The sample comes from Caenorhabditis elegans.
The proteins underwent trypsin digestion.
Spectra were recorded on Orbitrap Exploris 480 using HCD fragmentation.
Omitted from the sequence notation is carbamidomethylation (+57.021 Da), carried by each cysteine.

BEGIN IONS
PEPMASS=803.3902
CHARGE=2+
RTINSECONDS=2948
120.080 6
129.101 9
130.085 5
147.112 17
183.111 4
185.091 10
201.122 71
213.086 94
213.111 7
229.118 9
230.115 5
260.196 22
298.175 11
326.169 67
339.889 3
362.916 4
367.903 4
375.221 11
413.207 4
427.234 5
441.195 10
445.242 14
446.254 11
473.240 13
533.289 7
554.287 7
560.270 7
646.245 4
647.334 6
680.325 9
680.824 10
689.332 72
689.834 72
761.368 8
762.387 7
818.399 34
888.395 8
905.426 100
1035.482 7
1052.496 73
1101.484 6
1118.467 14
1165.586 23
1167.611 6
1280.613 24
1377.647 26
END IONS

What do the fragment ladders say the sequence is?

Precursor record: m/z 803.3902 | charge 2+ | neutral mass 1604.766 Da.

Reading the y ions from the C-terminus, with water plus a proton (19.018) as the start:
y1 147.112: +128.094 = K
y2 260.196: +113.084 = L/I
y3 375.221: +115.025 = D
y4 446.254: +71.033 = A
y5 533.289: +87.035 = S
y6 647.334: +114.045 = N
y7 761.368: +114.034 = N
y8 818.399: +57.031 = G
y9 905.426: +87.027 = S
y10 1052.496: +147.070 = F
y11 1165.586: +113.090 = L/I
y12 1280.613: +115.027 = D
y13 1377.647: +97.034 = P
Mass difference, last y ion to MH+: 228.13 = a gap that may be D + L/I, or E + V (this step gives no order)

b series from the N-terminal end, starting value H+ (1.007):
b2 229.118: +228.111 = a gap that may be D + L/I, or E + V, or M + P (this step gives no order)
b3 326.169: +97.051 = P
b4 441.195: +115.026 = D
b5 554.287: +113.092 = L/I

Combined: {228.111}PDLFSGNNSADLK. These steps give only the mass of each gap. Read L as L or I.

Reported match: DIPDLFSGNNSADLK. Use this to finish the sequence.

DI weighs 228.111, for the gap of 228.111.
The whole peptide comes to 1604.768 Da, against 1604.766 measured.

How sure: almost certain, 99%
Assigned peaks:
y9	905.426
internal PD	213.086
y10	1052.496
y13 2+ M+1	689.834
y13 2+	689.332
a2	201.122
b3	326.169
y8	818.399
y13	1377.647
y12	1280.613
y11	1165.586
y2	260.196
y1	147.112
internal PDLF	473.240
a3	298.175
y3	375.221
y4	446.254
y13-NH3 2+	680.824
b4	441.195
internal PD-CO	185.091
y1-H2O	129.101
b2	229.118
y13-H2O 2+	680.325
y7	761.368
y9-NH3	888.395
y5	533.289
internal PDLFS	560.270
b5	554.287
y10-NH3	1035.482
y6	647.334
F immonium	120.080
y1-NH3	130.085